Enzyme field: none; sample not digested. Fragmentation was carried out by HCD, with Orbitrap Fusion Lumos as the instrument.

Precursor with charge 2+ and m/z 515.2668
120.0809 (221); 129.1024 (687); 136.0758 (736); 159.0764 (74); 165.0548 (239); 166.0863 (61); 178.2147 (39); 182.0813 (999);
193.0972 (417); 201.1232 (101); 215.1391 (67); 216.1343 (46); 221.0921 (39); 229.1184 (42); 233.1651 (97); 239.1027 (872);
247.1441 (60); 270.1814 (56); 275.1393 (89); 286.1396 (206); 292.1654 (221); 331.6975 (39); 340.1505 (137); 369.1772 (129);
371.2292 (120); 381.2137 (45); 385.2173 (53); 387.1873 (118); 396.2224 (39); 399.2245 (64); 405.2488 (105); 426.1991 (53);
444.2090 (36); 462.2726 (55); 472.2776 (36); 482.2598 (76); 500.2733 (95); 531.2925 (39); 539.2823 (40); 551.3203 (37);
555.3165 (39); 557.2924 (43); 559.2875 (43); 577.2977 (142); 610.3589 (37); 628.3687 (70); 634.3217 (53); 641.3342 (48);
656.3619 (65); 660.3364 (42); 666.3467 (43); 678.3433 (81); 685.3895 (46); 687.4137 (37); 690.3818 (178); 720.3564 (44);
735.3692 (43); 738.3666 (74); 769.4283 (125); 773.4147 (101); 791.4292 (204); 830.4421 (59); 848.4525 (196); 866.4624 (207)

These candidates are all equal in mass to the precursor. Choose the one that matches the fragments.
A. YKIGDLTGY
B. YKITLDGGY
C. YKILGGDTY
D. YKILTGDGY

A = YKIGDLTGY. Ion types: b and y; matched: 13 for A, 9 for B, 6 for C and 9 for D.

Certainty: 99%
Interpreted peaks:
Y immonium	136.08
int TG	159.08
y1	182.08
int DL-28	201.12
int LT	215.14
y2-18	221.09
int DL	229.12
y2	239.10
b2-17	275.14
int IGD	286.14
b2	292.17
y3	340.15
int GDLT	387.19
b7^2	396.22
int IGDL	399.22
b3	405.25
b4	462.27
b5-18	559.29
b5	577.30
b6	690.38
y7-18	720.36
y7	738.37
b7-18	773.41
b7	791.43
b8-18	830.44
b8	848.45
y8	866.46